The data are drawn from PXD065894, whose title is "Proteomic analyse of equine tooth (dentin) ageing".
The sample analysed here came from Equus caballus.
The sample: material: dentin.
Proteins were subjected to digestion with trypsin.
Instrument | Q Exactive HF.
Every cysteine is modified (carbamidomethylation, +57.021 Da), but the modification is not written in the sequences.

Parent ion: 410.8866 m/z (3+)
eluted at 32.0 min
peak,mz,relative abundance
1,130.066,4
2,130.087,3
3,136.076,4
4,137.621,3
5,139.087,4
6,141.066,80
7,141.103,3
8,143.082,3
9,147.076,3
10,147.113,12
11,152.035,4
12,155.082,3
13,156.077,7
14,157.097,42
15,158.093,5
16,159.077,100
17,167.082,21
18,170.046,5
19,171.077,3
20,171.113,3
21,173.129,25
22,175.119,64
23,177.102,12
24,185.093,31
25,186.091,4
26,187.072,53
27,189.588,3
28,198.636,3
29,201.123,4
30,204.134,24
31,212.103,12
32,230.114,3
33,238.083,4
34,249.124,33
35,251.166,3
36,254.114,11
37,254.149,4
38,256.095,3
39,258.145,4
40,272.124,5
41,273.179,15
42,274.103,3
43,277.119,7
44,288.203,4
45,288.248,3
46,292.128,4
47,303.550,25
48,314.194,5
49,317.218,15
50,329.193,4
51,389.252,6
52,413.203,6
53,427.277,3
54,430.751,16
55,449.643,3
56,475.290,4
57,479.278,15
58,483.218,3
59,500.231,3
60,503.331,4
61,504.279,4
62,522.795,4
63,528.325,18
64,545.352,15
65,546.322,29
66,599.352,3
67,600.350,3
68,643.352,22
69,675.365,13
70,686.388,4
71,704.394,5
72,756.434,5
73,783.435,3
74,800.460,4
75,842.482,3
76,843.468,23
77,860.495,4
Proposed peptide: GESPSLDTLRR [near certain]
Modified residues: none
Molecular formula: C50H87N17O19
Precursor error: +1.3 ppm
Explained intensity: 56%
Backbone bonds with an ion: 5 of 10
Source protein: Collagen type XXII alpha 1 chain (COL22A1, A0A9L0TPS7)
Position in protein: 1459-1469
Precursor neutral mass: 1229.638 Da
Order taken from the database: G1-E2, S5-D7, T8-R10
Ions assigned:
175.119  y1
545.352  y4
273.179  y4++
860.495  y7
430.751  y7++
479.278  y8++
522.795  y9++
187.072  b2
274.103  b3
158.093  y1-NH3
314.194  y2-NH3
427.277  y3-NH3
528.325  y4-NH3
643.352  y5-NH3
756.434  y6-NH3
842.482  y7-H2O
843.468  y7-NH3
256.095  b3-H2O
159.077  a2
157.097  internal-SP-CO
167.082  internal-SP-H2O
173.129  internal-SL-CO
185.093  internal-SP
201.123  internal-SL
254.114  internal-SPS-H2O
272.124  internal-SPS
413.203  internal-PSLD